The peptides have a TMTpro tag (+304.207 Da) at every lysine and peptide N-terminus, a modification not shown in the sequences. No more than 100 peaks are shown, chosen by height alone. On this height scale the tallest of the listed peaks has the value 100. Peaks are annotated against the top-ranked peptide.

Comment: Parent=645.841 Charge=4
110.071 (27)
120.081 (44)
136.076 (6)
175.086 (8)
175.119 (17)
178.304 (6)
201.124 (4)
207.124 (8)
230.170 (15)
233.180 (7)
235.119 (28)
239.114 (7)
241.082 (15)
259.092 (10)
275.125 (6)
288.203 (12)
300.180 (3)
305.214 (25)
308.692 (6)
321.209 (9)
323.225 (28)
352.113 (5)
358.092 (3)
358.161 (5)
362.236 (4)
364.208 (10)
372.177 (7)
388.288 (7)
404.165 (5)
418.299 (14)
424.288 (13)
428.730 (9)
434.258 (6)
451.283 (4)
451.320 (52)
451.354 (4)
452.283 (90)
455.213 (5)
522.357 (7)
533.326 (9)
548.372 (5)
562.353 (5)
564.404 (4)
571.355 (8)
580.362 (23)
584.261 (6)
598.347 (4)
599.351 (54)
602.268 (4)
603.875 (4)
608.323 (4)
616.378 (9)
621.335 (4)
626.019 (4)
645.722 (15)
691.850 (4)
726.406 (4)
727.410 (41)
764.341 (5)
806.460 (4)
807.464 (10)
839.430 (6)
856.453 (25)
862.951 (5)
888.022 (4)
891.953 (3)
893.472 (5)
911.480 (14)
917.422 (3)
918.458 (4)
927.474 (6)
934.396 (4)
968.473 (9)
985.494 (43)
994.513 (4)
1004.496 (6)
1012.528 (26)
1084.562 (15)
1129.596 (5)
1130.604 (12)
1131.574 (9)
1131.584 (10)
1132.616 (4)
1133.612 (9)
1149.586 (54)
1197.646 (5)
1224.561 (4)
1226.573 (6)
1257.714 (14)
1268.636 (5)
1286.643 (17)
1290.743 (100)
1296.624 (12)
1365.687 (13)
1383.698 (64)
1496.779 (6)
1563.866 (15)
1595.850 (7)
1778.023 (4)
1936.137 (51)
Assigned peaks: y1 +K (451.320); y2 +E (580.362); y4 +EW[Oxidation] (911.480); y5 +T (1012.528); y6 +H (1149.586); y7 +H (1286.643); y8 +P (1383.698); y9 +I (1496.779); y10 +V (1595.850); y11^2 +E (862.951); y12^2 +E (927.474); b1 +F (452.283); b2 +F (599.351); b3 +Q (727.410); b4 +E (856.453); b5 +E (985.494); b6 +V (1084.562); b7 +I (1197.646); y2-H2O (562.353); y4-H2O (893.472); y5-H2O (994.513); y6-H2O (1131.574); y7-H2O (1268.636); y8-H2O (1365.687); y12-H2O^2 (918.458); b4-NH3 (839.430); b5-NH3 (968.473); a1 (424.288); a2 (571.355); int. PH-CO (207.124); int. PH (235.119); int. HT (239.114); int. EE-H2O (241.082); int. EE (259.092); int. HH (275.125); int. EEV (358.161); int. PHH (372.177); int. PHHTE (602.268); H immonium (110.071); F immonium (120.081); tag ion (305.214)
Call: FFQEEVIPHHTEW[Oxidation]EK
Probability: 0.75
Other possibilities: anything else (0.25)
Measured neutral mass: 2579.335 Da

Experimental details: Organism of origin: Mus musculus. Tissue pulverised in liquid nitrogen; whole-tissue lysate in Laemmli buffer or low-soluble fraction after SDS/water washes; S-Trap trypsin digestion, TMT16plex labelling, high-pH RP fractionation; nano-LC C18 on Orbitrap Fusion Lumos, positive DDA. Recorded for this sample: strain: C57BL/6J; genotype: wild type; mixed in run: ages 6, 15, 24 and 30 months. The peptides come from proteins digested with trypsin. MS/MS acquired on Orbitrap Fusion Lumos.